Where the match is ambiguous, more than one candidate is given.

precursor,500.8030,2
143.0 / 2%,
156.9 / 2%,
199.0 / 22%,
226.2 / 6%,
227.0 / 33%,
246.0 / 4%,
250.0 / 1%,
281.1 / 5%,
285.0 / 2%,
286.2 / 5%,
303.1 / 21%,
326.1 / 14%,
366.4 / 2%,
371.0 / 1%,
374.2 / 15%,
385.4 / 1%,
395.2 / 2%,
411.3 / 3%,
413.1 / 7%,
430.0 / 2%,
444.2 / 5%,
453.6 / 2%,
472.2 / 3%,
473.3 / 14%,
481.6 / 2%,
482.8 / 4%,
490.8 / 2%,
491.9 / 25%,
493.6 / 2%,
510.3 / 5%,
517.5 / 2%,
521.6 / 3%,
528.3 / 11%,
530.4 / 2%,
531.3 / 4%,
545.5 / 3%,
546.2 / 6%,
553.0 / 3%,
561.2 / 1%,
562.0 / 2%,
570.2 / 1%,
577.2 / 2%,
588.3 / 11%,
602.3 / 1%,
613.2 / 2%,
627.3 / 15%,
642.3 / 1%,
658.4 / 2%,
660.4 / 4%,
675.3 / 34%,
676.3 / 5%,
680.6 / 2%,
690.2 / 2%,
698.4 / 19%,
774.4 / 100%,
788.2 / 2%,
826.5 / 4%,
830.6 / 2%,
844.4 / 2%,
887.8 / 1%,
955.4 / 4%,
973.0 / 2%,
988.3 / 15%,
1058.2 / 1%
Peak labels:
ion	m/z
y2	246.0
y3	303.1
y4	374.2
y5	473.3
y6	588.3
y7	675.3
y8	774.4
y9(2+)	444.2
b2	227.0
b3	326.1
b4	413.1
b5	528.3
b6	627.3
b7	698.4
b9	826.5
b5-18	510.3
a2	199.0
precursor-18(2+)	491.9
y7 isotope	676.3
Ranking:
1. LLVSDVAGAR: secure
Precursor error: +20.1 ppm
Intensity explained: 75%
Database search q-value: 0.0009
Source protein: ACT domain-containing protein (dnm_025920, A0A975BJN9)
Measured neutral mass: 999.591 Da
Order taken from the database: none

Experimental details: Taxonomy: Desulfonema magnum str. Montpellier. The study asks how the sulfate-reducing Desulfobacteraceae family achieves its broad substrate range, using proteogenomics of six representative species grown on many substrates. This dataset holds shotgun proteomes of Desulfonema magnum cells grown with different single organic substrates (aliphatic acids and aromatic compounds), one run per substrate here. Sample details: material: cells; medium: 4-hydroxybenzoate; extract: whole-cell lysate, in-solution tryptic digest (shotgun). Proteins were digested with trypsin. MS/MS acquired on Bruker Daltonics amaZon series. Fragment tolerance: 0.5 m/z.